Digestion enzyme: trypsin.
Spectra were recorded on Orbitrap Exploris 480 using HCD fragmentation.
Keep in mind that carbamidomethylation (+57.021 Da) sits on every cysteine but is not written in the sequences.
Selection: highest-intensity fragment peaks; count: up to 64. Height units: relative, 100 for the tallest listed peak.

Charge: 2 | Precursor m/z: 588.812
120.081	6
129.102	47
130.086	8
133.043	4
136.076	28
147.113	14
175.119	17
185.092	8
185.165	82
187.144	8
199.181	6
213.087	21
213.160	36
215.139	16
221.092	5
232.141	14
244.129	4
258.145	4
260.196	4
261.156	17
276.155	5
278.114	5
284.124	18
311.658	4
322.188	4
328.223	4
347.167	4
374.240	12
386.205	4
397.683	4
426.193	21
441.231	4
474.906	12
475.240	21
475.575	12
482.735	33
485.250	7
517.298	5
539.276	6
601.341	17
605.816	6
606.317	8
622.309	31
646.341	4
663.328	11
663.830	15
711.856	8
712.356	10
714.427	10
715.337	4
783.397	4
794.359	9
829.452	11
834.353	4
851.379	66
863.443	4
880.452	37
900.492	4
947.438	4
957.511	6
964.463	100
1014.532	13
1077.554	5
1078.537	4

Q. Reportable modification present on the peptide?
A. No, none to report.

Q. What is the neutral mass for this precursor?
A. The expression (m/z − 1.00728) × 2 evaluates to 1175.609 Da.

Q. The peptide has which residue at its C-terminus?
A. Arginine, symbol R.

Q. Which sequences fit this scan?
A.
  VILGGDHYFR [very strong]

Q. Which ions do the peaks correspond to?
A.
imm. F	120.081
imm. Y	136.076
y1	175.119
a2	185.165
b2	213.160
y2	322.188
y6 2+	397.683
y7 2+	426.193
y8 2+	482.735
y3	485.250
y9 2+	539.276
y4	622.309
y6	794.359
y7-NH3	834.353
y7	851.379
y8-NH3	947.438
y8	964.463
y9	1077.554

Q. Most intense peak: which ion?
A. m/z 964.463 corresponds to y8, i.e. the last 8 residues (LGGDHYFR), charge 1+.

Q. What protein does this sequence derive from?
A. Kinesin-like protein KIF14 (KIF14, Q15058), residues 888 to 897.

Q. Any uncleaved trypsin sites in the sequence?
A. None.

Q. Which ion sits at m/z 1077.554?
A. The ion at m/z 1077.554 is y9, corresponding to the last 9 residues (ILGGDHYFR), charge 1+.